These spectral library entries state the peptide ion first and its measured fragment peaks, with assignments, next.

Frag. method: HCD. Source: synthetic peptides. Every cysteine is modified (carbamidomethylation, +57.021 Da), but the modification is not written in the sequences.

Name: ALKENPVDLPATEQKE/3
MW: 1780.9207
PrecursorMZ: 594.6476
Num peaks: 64
129.103 7
148.061 3 y1
157.134 7 a2
169.097 2 internal-PA
169.134 2
185.129 7 b2
201.124 2 internal-DL-CO
229.118 1 internal-DL
276.156 5 y2
312.156 4 internal-PVD
313.187 8
317.656 1 y5^2+
318.671 2 b6-NH3^2+
327.185 22 b6^2+
354.208 4
362.722 39
376.719 8 b7^2+
386.204 1 y3-H2O
387.187 2 y3-NH3
392.695 9 y7-H2O^2+
398.714 1
399.189 2 internal-PATE
401.701 100 y7^2+
404.214 5 y3
425.239 2 b4-NH3
425.720 1 b8-NH3^2+
434.232 50 b8^2+
441.241 1
458.243 11 y8^2+
468.269 1
476.777 5
481.769 1 b9-H2O^2+
482.262 4 b9-NH3^2+
490.775 15 b9^2+
515.245 1 y4-H2O
527.247 4 internal-PATEQ
533.257 4 y4
539.294 2
540.317 2
556.310 30 b5
574.819 2 b11^2+
588.646 1 parent-H2O^3+
610.359 2
613.817 2 y11^2+
634.305 11 y5
653.361 4 b6
655.341 6 internal-PATEQK
683.336 8
705.342 10 y6
752.431 4 b7
784.378 3 y7-H2O
785.370 2 y7-NH3
796.421 6
799.409 3 y14^2+
802.395 80 y7
849.447 1 b8-H2O
850.438 1 b8-NH3
867.458 37 b8
915.479 6 y8
962.531 2 b9-H2O
963.523 2 b9-NH3
980.543 18 b9
1012.496 2 y9-H2O
1030.507 30 y9
Chance of being right: 0.99

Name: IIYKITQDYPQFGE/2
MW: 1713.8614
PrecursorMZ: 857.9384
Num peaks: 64
120.081 5 imm(F)
136.075 2 imm(Y)
148.061 4 y1
199.180 7 a2
205.080 5 y2
226.118 15 internal-PQ
227.175 9 b2
292.165 4 internal-YK
334.141 2 y3-H2O
352.150 26 y3
373.187 6 internal-PQF
390.237 3 b3
430.209 3 internal-PQFG
480.208 4 y4
518.334 5 b4
555.813 2
559.251 2 y5-H2O
560.233 5 y5-NH3
569.814 2 b9^2+
577.261 100 y5
618.339 3 b10^2+
626.846 3
631.418 12 b5
651.280 2
668.375 3
673.363 2 b11-H2O^2+
674.368 2
682.366 21 b11^2+
699.359 2
714.456 2 b6-H2O
732.466 13 b6
733.485 3
740.326 17 y6
741.902 7
744.854 8 y12^2+
746.892 4 b12-H2O^2+
749.379 4
755.901 24 b12^2+
775.905 2 b13-NH3^2+
784.413 10 b13^2+
842.511 3 b7-H2O
848.938 6 parent-H2O^2+
849.435 8 parent-H2O^2+ isotope
855.343 7
860.526 14 b7
861.518 4
912.439 6
957.548 2 b8-H2O
975.552 19 b8
983.413 7 y8
1084.460 7 y9
1110.626 2 a9
1120.604 6 b9-H2O
1121.591 7 b9-NH3
1137.556 2
1138.614 86 b9
1197.541 4 y10
1198.561 2
1235.650 3
1236.670 2
1325.631 3 y11
1363.728 28 b11
1488.698 6 y12
1489.683 4
Chance of being right: 0.99

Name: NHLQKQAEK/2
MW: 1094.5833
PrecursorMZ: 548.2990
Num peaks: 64
110.072 7 imm(H)
120.081 9
129.102 42 y1-H2O
130.086 16 y1-NH3
136.076 4
147.113 33 y1
166.061 3
175.120 6
207.087 4
224.115 9 a2
235.083 37 b2-NH3
240.135 6
243.116 3
251.151 3 internal-HL
252.109 79 b2
258.145 11 y2-H2O
276.155 10 y2
331.192 4
347.191 15 y3
348.163 7 b3-NH3
365.193 26 b3
435.274 3
457.240 6 y4-H2O
458.220 5 y4-NH3
461.250 3
466.238 3 b8-H2O^2+
466.732 4 b8-NH3^2+
475.251 16 y4
476.232 6
482.272 4 y8-H2O^2+
484.255 5
491.277 40 y8^2+
493.252 10 b4
496.269 19
498.302 4 internal-LQKQ
517.278 3
520.783 3
521.775 3
522.268 19
529.781 3
530.279 4
530.779 21
531.269 24
538.780 4
539.296 14 parent-H2O^2+
539.786 100 parent-NH3^2+
569.342 3
586.307 3
603.350 14 y5
604.328 5
621.345 4 b5
698.378 5
713.396 6 y6-H2O
714.377 12 y6-NH3
731.403 33 y6
749.397 4
803.412 4 b7-NH3
820.446 7 b7
826.474 4 y7-H2O
844.488 55 y7
854.469 2
932.465 5 b8-NH3
949.488 11 b8
967.501 3
Chance of being right: 0.99

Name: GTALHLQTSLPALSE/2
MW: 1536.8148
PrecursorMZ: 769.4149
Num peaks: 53
148.061 3 y1
169.097 5 internal-PA
201.123 3 internal-SL
217.082 2 y2-H2O
235.092 31 y2
254.187 1
282.181 10 internal-LPA
330.165 1 y3-H2O
348.177 12 y3
351.202 3
369.214 6 internal-SLPA
419.214 1 y4
480.255 2 b5
482.299 1
498.256 3 y5-H2O
502.780 2 b10-H2O^2+
511.786 4 b10^2+
516.267 100 y5
539.289 1
551.309 3 b11-H2O^2+
560.312 6 b11^2+
578.317 1
581.833 3
586.825 12 b12-H2O^2+
593.341 3 b6
595.831 34 b12^2+
629.353 7 y6
629.868 1
630.347 4
634.361 3
638.375 7
639.346 4
643.367 20 b13-H2O^2+
652.372 34 b13^2+
673.382 2
677.878 2
681.889 3
686.883 12 b14-H2O^2+
695.888 19 b14^2+
716.385 2 y7
721.399 6 b7
751.404 2
760.411 11 parent-H2O^2+
817.431 2 y8
822.447 5 b8
891.469 2 b9-H2O
909.479 6 b9
994.570 2 a10
1004.553 24 b10-H2O
1022.564 51 b10
1152.550 1
1190.654 13 b12
1303.738 13 b13
Chance of being right: 0.99